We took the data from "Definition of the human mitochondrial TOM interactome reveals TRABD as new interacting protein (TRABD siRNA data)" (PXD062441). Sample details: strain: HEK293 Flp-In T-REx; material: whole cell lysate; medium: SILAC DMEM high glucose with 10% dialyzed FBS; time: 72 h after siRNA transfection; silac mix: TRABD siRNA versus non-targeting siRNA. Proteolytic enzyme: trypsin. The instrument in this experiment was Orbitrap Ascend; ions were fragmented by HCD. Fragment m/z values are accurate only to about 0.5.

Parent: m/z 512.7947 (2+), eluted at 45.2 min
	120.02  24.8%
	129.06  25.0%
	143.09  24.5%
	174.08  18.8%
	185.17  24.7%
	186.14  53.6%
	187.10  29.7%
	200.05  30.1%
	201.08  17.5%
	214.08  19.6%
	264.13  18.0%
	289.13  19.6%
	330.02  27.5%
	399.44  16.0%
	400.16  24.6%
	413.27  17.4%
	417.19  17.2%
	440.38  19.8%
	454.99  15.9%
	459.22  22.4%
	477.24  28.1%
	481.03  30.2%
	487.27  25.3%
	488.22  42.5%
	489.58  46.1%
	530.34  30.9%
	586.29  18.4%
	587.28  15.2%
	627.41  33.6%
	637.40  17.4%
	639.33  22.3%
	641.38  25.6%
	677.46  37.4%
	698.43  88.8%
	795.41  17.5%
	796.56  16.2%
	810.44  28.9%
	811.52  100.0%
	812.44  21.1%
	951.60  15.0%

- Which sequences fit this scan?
  1. NVIAPLMTR[Label:13C(6)15N(4)]	99%

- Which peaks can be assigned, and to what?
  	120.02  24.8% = none
	129.06  25.0% = none
	143.09  24.5% = none
	174.08  18.8% = none
	185.17  24.7% = y1
	186.14  53.6% = a2
	187.10  29.7% = none
	200.05  30.1% = none
	201.08  17.5% = none
	214.08  19.6% = b2
	264.13  18.0% = none
	289.13  19.6% = none
	330.02  27.5% = none
	399.44  16.0% = none
	400.16  24.6% = y3-NH3
	413.27  17.4% = none
	417.19  17.2% = y3
	440.38  19.8% = none
	454.99  15.9% = none
	459.22  22.4% = none
	477.24  28.1% = b5-H2O
	481.03  30.2% = none
	487.27  25.3% = none
	488.22  42.5% = none
	489.58  46.1% = none
	530.34  30.9% = y4
	586.29  18.4% = none
	587.28  15.2% = none
	627.41  33.6% = y5
	637.40  17.4% = none
	639.33  22.3% = none
	641.38  25.6% = none
	677.46  37.4% = none
	698.43  88.8% = y6
	795.41  17.5% = none
	796.56  16.2% = none
	810.44  28.9% = none
	811.52  100.0% = y7
	812.44  21.1% = y7 iso1
	951.60  15.0% = none

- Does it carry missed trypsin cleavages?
  No missed cleavages.

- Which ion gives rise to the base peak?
  The ion observed at m/z 811.52 is y7. It represents the last 7 residues (IAPLMTR), charge 1+.

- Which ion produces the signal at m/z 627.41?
  The m/z 627.41 peak is y5, meaning the last 5 residues (PLMTR), charge 1+.

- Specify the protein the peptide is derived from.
  Procollagen-lysine,2-oxoglutarate 5-dioxygenase 1 (PLOD1, Q02809), residues 402 to 410.